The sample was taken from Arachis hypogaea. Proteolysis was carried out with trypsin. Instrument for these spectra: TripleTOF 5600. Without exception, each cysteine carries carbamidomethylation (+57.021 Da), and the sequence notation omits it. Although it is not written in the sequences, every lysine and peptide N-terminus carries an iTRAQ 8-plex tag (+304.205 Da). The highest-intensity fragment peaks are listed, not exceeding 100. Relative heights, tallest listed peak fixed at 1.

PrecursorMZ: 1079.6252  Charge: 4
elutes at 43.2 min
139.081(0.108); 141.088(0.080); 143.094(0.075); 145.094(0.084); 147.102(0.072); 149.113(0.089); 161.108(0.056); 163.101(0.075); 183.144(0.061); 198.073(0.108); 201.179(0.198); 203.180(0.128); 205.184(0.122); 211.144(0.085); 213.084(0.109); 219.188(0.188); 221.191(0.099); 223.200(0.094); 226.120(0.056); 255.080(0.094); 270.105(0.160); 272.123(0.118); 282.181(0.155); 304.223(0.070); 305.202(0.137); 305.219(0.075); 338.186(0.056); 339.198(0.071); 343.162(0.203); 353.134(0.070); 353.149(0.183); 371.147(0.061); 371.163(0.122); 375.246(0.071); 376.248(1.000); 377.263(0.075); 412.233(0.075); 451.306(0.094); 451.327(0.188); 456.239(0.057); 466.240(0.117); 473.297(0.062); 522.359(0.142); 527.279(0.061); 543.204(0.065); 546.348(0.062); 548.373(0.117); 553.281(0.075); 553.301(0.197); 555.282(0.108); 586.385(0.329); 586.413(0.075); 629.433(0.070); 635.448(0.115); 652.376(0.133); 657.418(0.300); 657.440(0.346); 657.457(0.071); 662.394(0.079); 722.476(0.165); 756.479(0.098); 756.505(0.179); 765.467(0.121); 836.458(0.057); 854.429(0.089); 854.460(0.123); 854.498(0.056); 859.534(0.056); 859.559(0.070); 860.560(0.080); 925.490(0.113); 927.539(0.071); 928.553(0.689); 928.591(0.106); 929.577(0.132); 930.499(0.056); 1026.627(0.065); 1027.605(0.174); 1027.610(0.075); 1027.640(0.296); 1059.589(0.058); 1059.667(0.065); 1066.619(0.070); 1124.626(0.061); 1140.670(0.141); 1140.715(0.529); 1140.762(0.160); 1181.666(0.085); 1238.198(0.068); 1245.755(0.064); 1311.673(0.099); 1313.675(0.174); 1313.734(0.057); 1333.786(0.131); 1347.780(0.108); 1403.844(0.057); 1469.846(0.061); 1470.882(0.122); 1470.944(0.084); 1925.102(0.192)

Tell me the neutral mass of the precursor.
4314.472 Da, which is the difference m/z − 1.00728 multiplied by 4.

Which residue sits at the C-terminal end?
K, that is, lysine.

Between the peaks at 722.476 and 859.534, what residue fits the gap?
It works out to 137.058, which fits histidine (H) (residue mass 137.059).

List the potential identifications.
APIAVGDVIPDGTLAFLDNDNKPQSVSIHSLAK - 0.99

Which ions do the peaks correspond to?
  282.181 internal PIA
  338.186 internal SIH
  343.162 internal LDN
  376.248 b1
  451.327 y1
  473.297 b2
  522.359 y2
  553.301 internal PIAVGD
  555.282 internal PDGTLA
  586.385 b3
  629.433 a4
  635.448 y3
  657.418 b4
  722.476 y4
  756.505 b5
  859.534 y5
  928.553 b7
  1027.610 b8
  1059.667 y7
  1066.619 y14(2+)
  1140.715 b9
  1245.755 y9
  1470.882 y11

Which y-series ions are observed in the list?
y1, y2, y3, y4, y5, y7, y9, y11 and y14.

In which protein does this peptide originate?
Glutaredoxin-dependent peroxiredoxin (Ahy_B05g074802, Q06H32), residues 2 to 34 (shared; other genes: 2).

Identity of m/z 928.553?
m/z 928.553 is identified as b7, representing the first 7 residues (APIAVGD), charge 1+.